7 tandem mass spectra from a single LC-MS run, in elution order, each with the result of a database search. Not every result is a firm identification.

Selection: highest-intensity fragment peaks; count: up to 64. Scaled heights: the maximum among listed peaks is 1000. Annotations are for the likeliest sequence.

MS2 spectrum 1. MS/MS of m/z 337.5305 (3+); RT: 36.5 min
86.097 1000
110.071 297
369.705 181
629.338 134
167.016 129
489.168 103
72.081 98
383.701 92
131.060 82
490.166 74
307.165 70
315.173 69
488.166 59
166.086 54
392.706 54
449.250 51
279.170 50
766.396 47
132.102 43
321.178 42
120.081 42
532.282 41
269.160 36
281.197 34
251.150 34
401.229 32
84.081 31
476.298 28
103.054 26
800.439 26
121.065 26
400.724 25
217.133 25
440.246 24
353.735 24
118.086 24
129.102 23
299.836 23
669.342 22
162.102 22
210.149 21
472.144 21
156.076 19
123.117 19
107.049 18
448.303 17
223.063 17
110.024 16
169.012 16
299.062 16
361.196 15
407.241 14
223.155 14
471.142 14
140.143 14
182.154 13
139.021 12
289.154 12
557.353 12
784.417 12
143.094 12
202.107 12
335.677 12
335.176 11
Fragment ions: 132.102 y1, 269.160 y2, 784.417 y7, 392.706 y7^2, 449.250 y8^2, 299.836 y8^3, 279.170 b5^2, 440.246 b8^2, 251.150 y2-H2O, 766.396 y7-H2O, 383.701 y7-H2O^2, 86.097 imm L/I, 110.071 imm H
Best candidate: ILSSRQGHL, probability 0.75; or other, probability 0.25

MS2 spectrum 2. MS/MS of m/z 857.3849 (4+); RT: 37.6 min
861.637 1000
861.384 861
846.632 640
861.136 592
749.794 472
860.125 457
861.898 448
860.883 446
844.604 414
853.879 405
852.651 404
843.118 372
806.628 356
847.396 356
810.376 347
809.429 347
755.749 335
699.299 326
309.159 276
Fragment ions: no assignments
Best candidate: unassigned

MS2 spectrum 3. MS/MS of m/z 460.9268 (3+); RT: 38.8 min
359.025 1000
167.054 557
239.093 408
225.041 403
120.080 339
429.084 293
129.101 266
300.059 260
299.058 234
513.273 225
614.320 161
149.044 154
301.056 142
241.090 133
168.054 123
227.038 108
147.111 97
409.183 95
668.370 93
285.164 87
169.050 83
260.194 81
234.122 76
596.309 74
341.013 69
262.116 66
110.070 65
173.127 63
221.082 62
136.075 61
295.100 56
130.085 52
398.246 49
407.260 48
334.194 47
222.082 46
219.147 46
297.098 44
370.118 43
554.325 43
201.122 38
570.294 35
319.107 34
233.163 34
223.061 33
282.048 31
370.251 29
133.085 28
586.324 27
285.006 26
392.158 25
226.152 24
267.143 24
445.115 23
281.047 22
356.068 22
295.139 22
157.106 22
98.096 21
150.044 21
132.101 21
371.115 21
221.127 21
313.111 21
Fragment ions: 147.111 y1, 260.194 y2, 407.260 y3, 554.325 y4, 668.370 y5, 285.164 b2, 398.246 b3, 513.273 b4, 614.320 b5, 129.101 y1-H2O, 130.085 y1-NH3, 596.309 b5-H2O, 370.251 a3, 586.324 a5, 120.080 imm F
Best candidate: RQLDTVNFFLK, probability 0.99
Theoretical neutral mass: 1379.7561 Da
Intensity explained: 24%
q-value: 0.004
Taxon: Homo sapiens
Residues whose order the peaks leave open: R1-Q2

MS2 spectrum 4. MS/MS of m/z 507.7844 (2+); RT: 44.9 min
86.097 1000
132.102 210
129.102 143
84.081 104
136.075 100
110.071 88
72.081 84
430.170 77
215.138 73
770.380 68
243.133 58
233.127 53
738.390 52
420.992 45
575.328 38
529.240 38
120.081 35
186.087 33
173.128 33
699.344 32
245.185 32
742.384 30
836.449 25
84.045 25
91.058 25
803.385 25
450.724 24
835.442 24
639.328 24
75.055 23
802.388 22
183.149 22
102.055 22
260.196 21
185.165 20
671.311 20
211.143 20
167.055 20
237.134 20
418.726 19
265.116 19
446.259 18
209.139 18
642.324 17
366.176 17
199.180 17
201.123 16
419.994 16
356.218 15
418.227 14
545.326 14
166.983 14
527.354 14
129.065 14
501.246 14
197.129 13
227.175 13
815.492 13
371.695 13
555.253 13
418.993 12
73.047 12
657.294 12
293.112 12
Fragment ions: 132.102 y1, 245.185 y2, 293.112 b2, 430.170 b3, 529.240 b4, 642.324 b5, 699.344 b6, 770.380 b7, 227.175 y2-H2O, 265.116 a2, 501.246 a4, 742.384 a7, 129.065 int GA, 209.139 int HV-CO, 237.134 int HV, 366.176 int EHV, 72.081 imm V, 84.045 imm E-H2O, 86.097 imm L/I, 102.055 imm E, 110.071 imm H, 136.075 imm Y
Best candidate: YEHVLGALL, probability 0.95
Theoretical neutral mass: 1013.5546 Da
Intensity explained: 61%
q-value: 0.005
Taxon: Homo sapiens
Residues whose order the peaks leave open: Y1-E2

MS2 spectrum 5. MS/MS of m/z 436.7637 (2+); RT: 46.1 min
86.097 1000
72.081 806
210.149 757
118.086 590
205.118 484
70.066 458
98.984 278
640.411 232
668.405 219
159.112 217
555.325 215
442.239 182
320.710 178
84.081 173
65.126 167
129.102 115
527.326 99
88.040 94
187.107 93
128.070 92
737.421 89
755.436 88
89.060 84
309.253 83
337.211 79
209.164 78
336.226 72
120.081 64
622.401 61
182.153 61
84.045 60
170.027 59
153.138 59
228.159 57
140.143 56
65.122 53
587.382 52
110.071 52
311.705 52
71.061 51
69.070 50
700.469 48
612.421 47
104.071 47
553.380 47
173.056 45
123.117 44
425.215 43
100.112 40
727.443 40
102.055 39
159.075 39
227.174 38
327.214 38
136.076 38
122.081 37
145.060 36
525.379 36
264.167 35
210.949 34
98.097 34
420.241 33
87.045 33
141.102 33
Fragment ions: 118.086 y1, 205.118 y2, 587.382 y5, 700.469 y6, 173.056 b2, 442.239 b4, 555.325 b5, 668.405 b6, 755.436 b7, 187.107 y2-H2O, 425.215 b4-NH3, 737.421 b7-H2O, 88.040 a1, 145.060 a2, 527.326 a5, 640.411 a6, 727.443 a7, 227.174 int LL, 327.214 int GLR, 72.081 imm V, 86.097 imm L/I
Best candidate: DGLRLLSV, probability 0.90
Theoretical neutral mass: 871.5127 Da
Intensity explained: 52%
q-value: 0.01
Taxon: Homo sapiens
Residues whose order the peaks leave open: D1-G2

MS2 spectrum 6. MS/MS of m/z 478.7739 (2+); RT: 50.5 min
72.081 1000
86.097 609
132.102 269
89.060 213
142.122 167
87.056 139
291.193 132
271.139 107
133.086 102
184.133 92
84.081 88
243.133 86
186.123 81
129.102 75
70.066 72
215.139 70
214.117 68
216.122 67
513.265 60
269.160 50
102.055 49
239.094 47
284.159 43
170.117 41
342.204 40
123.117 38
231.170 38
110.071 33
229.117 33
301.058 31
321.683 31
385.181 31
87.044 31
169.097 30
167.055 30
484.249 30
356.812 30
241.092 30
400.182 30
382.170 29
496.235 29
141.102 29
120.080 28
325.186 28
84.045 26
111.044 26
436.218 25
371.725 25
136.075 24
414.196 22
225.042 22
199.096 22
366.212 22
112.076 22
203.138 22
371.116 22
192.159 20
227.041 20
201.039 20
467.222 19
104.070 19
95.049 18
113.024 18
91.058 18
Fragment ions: 132.102 y1, 231.170 y2, 243.133 b2, 342.204 b3, 513.265 b5, 496.235 b5-NH3, 215.139 a2, 186.123 int VN-CO, 214.117 int VN, 229.117 int EV, 271.139 int VNG, 385.181 int NGVN, 400.182 int EVNG, 72.081 imm V, 84.045 imm E-H2O, 86.097 imm L/I, 87.056 imm N, 102.055 imm E
Best candidate: IEVNGVNVL, probability 0.60; or other, probability 0.40

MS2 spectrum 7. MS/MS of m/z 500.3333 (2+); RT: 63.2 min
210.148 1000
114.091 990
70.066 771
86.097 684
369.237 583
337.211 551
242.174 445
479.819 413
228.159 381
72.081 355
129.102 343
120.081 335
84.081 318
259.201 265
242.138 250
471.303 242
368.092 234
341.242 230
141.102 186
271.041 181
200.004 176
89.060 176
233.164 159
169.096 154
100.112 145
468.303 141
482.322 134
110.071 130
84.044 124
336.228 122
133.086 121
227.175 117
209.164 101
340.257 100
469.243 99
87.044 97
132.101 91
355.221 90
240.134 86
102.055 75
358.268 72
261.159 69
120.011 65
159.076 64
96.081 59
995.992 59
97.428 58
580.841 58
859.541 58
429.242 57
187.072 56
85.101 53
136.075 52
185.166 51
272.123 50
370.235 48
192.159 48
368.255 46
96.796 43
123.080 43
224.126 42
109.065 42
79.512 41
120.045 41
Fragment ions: no assignments
Best candidate: no peptide assigned

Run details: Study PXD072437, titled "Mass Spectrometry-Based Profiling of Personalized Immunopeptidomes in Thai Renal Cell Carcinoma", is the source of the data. Source organism: Homo sapiens. Sample details: material: kidney tumour tissue; clinical group: renal cell carcinoma; extract: HLA class I immunopeptides (W6/32 immunoprecipitation); fraction: 6. Keep in mind that nobody digested this sample with a protease before measuring it. Acquired on Q Exactive HF.